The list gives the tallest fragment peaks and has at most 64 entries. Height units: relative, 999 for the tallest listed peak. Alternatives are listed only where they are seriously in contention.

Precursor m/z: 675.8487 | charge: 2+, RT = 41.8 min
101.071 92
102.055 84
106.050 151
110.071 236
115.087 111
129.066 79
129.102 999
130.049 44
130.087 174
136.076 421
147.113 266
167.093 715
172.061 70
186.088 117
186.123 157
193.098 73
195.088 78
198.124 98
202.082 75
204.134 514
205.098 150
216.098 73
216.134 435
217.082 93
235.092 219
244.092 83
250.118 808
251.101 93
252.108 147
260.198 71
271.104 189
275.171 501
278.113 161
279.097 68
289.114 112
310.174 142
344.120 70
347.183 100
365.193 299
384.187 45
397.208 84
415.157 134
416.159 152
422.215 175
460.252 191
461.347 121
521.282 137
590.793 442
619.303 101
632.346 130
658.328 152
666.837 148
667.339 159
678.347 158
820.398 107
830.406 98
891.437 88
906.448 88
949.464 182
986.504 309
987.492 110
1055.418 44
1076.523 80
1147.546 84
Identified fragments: 101.071 Imm-Q | 110.071 Imm-H | 129.102 y1-H2O | 130.087 y1-NH3 | 147.113 y1 | 186.123 y2-H2O | 204.134 y2 | 275.171 y3 | 347.183 b3-H2O | 365.193 b3 | 422.215 b4 | 460.252 y5 | 521.282 b5 | 590.793 y12^2 | 619.303 y13^2 | 666.837 precursor-H2O^2 | 667.339 precursor-NH3^2 | 820.398 b8 | 830.406 y9 | 891.437 b9 | 986.504 y11 | 1076.523 b11 | 1147.546 b12
Peptide call: LGH(cam)GVNNAAGQAGK
Estimated confidence: 70%
Alternatives: nothing close
Precursor neutral mass: 1349.683 Da

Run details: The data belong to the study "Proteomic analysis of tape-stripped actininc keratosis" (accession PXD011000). The specimen is from Homo sapiens. Sample details: material: skin stratum corneum (tape strip); clinical group: normal skin. Peptides were produced with trypsin as the protease. Acquisition details: instrument Q Exactive, fragmentation HCD.